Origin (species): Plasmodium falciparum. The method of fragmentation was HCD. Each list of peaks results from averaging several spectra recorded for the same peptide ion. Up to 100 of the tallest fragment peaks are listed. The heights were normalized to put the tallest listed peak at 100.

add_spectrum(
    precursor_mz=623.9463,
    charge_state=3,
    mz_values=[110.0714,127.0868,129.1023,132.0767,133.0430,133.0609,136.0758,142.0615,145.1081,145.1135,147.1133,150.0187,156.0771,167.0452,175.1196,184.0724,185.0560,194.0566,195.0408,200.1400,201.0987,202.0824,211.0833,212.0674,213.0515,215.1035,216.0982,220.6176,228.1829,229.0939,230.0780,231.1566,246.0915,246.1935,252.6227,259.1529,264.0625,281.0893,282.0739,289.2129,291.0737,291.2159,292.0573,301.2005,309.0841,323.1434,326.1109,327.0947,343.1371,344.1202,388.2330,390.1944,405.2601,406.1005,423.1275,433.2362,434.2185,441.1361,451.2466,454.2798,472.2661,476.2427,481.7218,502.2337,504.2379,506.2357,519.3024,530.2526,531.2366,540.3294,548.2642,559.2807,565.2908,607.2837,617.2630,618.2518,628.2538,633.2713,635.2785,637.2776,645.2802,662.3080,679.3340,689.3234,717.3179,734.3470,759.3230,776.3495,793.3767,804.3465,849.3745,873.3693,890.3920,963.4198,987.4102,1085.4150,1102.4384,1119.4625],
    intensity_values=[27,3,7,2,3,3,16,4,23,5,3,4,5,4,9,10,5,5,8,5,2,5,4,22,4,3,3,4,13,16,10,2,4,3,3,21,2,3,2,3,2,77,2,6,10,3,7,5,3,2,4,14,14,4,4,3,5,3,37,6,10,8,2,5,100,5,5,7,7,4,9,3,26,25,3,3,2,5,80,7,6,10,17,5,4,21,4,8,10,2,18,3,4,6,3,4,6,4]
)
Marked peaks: 291.2159 = y(1), 451.2466 = y(2), 565.2908 = y(3), 679.3340 = y(4), 793.3767 = y(5), 259.1529 = b(1), 390.1944 = b(2), 504.2379 = b(3), 635.2785 = b(4), 734.3470 = b(5), 849.3745 = b(6), 963.4198 = b(7), 433.2362 = y(2)-H2O, 434.2185 = y(2)-NH3, 548.2642 = y(3)-NH3, 662.3080 = y(4)-NH3, 776.3495 = y(5)-NH3, 890.3920 = y(6)-NH3, 1119.4625 = y(8)-NH3, 617.2630 = b(4)-H2O, 717.3179 = b(5)-NH3, 231.1566 = a(1), 476.2427 = a(3), 607.2837 = a(4), 201.0987 = internal NN-CO, 202.0824 = internal DN-CO, 215.1035 = internal VD, 229.0939 = internal NN, 230.0780 = internal DN, 246.0915 = internal MN, 343.1371 = internal NNN, 344.1202 = internal DNN, 133.0430 = imm(C(cam)), 145.1081 = tag ion
Peptide candidates:
  (itraq4)-NMNMVDNNNNNC(cam)K(itraq4) | 99%
Modifications: an iTRAQ 4-plex tag on the N-terminus, carbamidomethylation on C12 and an iTRAQ 4-plex tag on K13; Formula: C66[13C]6H120N24[15N]2O26S3; Bonds covered: 12 of 12; Order taken from the database: none